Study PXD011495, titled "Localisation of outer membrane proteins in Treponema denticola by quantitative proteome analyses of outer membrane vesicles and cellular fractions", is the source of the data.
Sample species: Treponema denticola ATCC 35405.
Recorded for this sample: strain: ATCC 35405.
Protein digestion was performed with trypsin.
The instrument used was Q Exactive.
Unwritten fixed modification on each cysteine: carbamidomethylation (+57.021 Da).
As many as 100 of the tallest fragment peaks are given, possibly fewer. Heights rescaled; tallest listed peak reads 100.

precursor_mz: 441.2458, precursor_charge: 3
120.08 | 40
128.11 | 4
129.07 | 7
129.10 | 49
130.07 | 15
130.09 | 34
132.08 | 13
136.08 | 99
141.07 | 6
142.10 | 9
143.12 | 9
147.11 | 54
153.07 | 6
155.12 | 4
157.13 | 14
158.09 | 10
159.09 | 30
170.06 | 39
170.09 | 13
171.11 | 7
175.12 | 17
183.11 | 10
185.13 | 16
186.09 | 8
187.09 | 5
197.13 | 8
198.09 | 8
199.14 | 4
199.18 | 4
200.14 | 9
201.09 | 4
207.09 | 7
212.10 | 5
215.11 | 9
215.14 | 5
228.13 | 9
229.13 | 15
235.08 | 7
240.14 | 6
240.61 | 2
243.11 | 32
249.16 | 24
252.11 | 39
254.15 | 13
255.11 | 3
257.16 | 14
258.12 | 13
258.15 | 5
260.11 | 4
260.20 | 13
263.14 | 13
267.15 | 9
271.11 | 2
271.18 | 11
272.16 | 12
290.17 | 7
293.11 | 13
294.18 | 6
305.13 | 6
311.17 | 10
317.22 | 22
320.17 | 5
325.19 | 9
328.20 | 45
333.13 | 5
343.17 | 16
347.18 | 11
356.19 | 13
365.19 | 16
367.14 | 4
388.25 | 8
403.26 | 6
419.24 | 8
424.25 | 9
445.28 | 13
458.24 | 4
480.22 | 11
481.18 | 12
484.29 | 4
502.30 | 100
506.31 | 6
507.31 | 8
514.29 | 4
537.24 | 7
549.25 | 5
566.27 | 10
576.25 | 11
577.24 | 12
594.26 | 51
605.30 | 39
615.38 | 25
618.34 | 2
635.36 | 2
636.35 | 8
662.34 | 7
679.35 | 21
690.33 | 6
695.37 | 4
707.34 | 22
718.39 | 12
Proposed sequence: HNIDGGLIGGAGLK (99%)
Theoretical neutral mass: 1320.7150 Da | Share of listed intensity explained: 40% | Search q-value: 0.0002 | From protein: Triosephosphate isomerase (tpiA, Q73NB9) | Position in protein: 225-238 | Protein's organism: Treponema denticola | Neutral mass: 1320.716 Da
Annotation: 502.30 -> y6; 147.11 -> y1; 594.26 -> b6; 129.10 -> y1-H2O; 252.11 -> b2; 130.09 -> y1-NH3; 243.11 -> GGAG internal; 615.38 -> y7; 707.34 -> b7; 317.22 -> y3; 679.35 -> a7; 365.19 -> b3; 445.28 -> y5; 260.20 -> y2; 577.24 -> b6-NH3; 347.18 -> b3-H2O; 576.25 -> b6-H2O; 480.22 -> b4; 566.27 -> a6; 228.13 -> GGL internal; 186.09 -> GGA internal; 388.25 -> y4; 235.08 -> b2-NH3; 537.24 -> b5; 240.61 -> b4(2+)